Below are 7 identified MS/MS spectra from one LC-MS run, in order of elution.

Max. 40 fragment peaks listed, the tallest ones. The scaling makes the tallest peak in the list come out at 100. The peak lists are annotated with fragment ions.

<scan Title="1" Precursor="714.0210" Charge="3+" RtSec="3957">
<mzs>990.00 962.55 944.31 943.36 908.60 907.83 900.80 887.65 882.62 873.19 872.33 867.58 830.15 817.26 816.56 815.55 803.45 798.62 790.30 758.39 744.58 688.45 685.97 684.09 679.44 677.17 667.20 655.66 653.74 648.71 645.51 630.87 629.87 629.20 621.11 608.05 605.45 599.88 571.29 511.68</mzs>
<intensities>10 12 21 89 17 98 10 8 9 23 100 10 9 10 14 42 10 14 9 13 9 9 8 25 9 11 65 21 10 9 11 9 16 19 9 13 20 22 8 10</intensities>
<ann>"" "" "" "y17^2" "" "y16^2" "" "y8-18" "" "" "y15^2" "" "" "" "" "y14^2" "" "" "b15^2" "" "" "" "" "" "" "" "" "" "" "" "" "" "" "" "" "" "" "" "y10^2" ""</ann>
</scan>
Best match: AALAALDDEEHVEKSVESAR
Estimated confidence: probable

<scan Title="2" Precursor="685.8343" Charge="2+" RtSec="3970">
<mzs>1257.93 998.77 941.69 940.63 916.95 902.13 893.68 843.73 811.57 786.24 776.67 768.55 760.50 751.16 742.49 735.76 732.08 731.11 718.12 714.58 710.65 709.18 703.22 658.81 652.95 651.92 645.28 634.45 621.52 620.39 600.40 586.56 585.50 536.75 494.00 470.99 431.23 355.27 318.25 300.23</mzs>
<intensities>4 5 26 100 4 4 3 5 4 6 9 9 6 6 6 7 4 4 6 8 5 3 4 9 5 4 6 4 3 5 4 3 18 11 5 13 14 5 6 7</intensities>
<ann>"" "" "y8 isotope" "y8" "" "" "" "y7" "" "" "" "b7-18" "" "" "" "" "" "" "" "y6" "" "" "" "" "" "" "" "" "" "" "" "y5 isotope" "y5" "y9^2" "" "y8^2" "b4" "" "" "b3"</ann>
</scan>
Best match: IGEMPEEPLAER
Estimated confidence: confident

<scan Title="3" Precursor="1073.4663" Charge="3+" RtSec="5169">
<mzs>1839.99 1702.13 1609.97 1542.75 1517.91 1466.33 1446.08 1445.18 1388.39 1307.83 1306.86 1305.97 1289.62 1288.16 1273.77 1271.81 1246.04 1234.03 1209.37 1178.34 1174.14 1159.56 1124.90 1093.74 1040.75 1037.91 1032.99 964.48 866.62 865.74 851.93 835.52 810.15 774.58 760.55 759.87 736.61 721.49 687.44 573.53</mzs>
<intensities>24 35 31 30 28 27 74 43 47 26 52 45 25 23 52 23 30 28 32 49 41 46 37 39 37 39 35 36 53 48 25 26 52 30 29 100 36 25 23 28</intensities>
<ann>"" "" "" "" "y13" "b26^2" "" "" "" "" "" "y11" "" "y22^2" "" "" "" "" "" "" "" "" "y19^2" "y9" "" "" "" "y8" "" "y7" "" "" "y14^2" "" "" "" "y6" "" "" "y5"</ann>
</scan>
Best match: SNEPTDTEPTHDEFTPDPDEVEYPSTLR
Estimated confidence: probable

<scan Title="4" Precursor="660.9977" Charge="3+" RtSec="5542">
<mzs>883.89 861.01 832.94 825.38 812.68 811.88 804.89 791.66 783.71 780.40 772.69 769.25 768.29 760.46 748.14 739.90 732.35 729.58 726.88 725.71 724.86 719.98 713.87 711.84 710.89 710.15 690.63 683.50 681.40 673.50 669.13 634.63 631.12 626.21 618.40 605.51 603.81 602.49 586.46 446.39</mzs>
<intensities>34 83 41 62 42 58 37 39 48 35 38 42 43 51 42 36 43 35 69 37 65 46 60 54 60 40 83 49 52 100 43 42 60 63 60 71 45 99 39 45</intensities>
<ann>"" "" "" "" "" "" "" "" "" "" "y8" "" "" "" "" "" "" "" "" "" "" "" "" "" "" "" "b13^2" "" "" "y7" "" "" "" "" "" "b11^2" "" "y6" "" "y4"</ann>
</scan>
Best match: TYADRMGIDADVAGVIASR
Estimated confidence: probable

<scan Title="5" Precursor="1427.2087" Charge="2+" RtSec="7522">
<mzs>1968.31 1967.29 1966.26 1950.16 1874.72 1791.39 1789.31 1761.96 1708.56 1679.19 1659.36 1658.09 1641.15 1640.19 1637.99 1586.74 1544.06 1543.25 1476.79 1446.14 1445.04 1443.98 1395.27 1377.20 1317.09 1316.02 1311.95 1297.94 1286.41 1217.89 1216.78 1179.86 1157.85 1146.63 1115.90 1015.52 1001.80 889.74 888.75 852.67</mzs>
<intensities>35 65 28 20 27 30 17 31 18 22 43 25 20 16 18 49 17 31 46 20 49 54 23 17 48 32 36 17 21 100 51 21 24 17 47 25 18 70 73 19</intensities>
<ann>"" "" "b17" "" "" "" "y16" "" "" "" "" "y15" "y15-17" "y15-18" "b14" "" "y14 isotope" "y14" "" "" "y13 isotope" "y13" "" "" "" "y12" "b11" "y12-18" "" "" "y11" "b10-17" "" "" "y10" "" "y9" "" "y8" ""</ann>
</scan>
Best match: ALTYTEEEQMDVQVTNIGLIETLSR
Estimated confidence: probable

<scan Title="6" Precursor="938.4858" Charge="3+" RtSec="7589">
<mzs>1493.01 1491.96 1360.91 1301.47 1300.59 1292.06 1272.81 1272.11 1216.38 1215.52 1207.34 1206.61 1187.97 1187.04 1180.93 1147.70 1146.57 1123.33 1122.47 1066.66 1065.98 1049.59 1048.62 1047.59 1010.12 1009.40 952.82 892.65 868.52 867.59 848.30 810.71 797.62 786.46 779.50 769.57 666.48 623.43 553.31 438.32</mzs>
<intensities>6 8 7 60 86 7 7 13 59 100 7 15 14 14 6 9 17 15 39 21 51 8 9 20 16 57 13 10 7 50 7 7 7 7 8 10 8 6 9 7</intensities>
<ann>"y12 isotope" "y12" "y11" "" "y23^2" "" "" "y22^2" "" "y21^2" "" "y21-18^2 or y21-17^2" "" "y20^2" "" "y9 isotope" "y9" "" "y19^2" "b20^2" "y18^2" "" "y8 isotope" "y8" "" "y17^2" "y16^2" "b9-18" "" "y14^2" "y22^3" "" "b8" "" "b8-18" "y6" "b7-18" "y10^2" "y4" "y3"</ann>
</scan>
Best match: TLGIGELIIAVNKMDVVDYSEDKYK
Estimated confidence: probable

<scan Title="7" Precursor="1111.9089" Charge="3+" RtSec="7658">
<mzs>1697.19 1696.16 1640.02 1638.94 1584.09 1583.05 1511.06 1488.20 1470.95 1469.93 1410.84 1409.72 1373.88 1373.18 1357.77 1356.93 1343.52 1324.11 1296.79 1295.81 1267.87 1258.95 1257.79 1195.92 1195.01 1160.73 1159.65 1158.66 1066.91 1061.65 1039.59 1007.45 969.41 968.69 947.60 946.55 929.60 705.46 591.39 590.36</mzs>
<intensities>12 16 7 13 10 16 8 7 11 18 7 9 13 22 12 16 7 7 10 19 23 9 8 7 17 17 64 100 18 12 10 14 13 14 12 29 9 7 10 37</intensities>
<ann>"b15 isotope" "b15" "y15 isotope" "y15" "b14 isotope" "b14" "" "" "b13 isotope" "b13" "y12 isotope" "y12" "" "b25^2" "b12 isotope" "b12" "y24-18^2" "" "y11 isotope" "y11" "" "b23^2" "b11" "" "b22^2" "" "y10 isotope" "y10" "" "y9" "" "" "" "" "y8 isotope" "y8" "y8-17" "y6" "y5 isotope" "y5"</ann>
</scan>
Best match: SIDDISLIRDEVILIGATNHPDQLDSAAWR
Estimated confidence: confident

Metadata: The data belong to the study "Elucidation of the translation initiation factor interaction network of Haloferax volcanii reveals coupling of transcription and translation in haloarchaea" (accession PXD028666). Sample species: Haloferax volcanii. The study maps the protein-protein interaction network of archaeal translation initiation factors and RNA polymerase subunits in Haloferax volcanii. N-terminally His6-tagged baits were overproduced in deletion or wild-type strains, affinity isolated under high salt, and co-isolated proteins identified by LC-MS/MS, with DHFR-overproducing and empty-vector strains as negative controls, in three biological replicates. Experimental condition: material: cytoplasmic extract, nickel affinity eluate; extract: His6-tag co-affinity isolation, tryptic digest. Proteolytic enzyme: trypsin. MS instrument: LTQ Orbitrap Velos | fragmentation: CID. Expect fragment mass errors of up to 0.5 m/z.